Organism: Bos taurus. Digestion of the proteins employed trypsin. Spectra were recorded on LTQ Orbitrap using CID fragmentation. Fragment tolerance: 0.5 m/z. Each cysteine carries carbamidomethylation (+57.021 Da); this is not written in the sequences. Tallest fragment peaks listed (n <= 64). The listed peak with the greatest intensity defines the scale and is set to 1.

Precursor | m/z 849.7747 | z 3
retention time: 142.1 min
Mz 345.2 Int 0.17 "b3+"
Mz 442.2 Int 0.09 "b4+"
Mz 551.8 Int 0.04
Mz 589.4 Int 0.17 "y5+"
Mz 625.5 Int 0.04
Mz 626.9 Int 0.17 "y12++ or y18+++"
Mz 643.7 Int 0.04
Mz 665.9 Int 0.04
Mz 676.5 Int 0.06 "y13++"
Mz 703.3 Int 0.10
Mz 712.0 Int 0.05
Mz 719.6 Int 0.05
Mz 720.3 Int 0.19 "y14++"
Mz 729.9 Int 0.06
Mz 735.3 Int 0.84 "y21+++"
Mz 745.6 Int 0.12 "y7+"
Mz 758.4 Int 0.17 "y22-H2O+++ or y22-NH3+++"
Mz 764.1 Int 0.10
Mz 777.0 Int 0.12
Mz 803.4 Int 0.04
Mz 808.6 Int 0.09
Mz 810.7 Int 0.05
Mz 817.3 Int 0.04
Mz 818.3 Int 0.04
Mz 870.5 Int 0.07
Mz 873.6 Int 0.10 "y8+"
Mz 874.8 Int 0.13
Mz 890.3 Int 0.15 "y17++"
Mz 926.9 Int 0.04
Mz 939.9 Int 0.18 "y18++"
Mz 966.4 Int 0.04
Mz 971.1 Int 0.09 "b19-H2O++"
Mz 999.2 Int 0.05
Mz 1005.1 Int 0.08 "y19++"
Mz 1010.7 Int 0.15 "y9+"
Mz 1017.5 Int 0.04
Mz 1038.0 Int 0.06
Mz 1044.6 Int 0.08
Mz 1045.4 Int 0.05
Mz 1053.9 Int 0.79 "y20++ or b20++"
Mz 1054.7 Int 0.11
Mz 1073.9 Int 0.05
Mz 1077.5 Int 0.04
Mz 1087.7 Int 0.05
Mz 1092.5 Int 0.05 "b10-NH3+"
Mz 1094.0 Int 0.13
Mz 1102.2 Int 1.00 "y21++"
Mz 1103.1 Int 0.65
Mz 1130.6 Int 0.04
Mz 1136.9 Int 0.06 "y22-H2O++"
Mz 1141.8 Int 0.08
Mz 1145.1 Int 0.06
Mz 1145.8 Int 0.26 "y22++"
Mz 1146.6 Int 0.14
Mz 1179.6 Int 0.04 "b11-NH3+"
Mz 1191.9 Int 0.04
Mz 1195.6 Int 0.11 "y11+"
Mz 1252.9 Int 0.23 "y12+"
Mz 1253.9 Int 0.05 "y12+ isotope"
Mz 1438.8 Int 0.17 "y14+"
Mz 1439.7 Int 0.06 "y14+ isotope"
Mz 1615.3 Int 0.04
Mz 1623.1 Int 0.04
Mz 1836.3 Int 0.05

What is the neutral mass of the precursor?
The expression (m/z − 1.00728) × 3 evaluates to 2546.302 Da.

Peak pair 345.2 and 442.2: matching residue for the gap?
A residue mass of 97.1, that of proline (P), matches the observed gap of 97.0.

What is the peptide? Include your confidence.
1) CPSPPMVNLISVGGQHQGVFGLPR (prob. 0.99)